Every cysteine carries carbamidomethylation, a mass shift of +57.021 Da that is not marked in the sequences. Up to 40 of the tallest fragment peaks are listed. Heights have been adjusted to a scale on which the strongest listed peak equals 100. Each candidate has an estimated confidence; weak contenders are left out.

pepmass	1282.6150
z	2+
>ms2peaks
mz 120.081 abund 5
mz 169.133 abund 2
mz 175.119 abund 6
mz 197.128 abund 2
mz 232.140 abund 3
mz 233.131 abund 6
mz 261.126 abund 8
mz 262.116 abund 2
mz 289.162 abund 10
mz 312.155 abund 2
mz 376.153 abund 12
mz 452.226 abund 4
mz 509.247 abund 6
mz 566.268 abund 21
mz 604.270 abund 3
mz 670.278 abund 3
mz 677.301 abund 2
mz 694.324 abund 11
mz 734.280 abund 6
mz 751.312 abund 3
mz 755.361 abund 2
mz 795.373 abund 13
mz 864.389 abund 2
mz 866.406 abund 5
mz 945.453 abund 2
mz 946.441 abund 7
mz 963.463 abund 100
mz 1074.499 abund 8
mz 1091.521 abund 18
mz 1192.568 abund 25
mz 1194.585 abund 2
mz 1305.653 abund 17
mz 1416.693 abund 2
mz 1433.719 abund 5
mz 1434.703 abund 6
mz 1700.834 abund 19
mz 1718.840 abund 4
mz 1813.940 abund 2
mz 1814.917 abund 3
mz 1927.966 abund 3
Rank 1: M(ox)LDFNNIN(-nh3)GLQLTQPATQGGYGGR
Confidence: more likely than not, 70%
Precursor neutral mass: 2563.215 Da
Peak annotations: 175.12 y1, 232.14 y2, 289.16 y3, 452.23 y4, 509.25 y5, 566.27 y6, 694.32 y7, 795.37 y8, 866.41 y9, 963.46 y10, 1091.52 y11, 1192.57 y12, 1305.65 y13, 1433.72 y14, 1700.83 y17, 1927.97 y19, 261.13 b2, 376.15 b3, 751.31 b6, 864.39 b7, 677.30 y7-NH3, 945.45 y10-H2O, 946.44 y10-NH3, 1074.50 y11-NH3, 1416.69 y14-NH3, 197.13 b2-CH4SO, 312.16 b3-CH4SO, 734.28 b6-NH3, 233.13 a2, 262.12 internal FN, 120.08 immonium F

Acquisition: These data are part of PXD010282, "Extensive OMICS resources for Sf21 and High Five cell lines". Species listed for the study: Spodoptera frugiperda and Trichoplusia ni. The sample: strain: Sf21; material: cells; extract: tryptic peptides, high pH reversed-phase prefractionated; method: MaxQuant Andromeda peak list, HCD FTMS. Enzymatic digestion was performed using trypsin. Charge deconvolution was applied to those fragments whose charge was readable.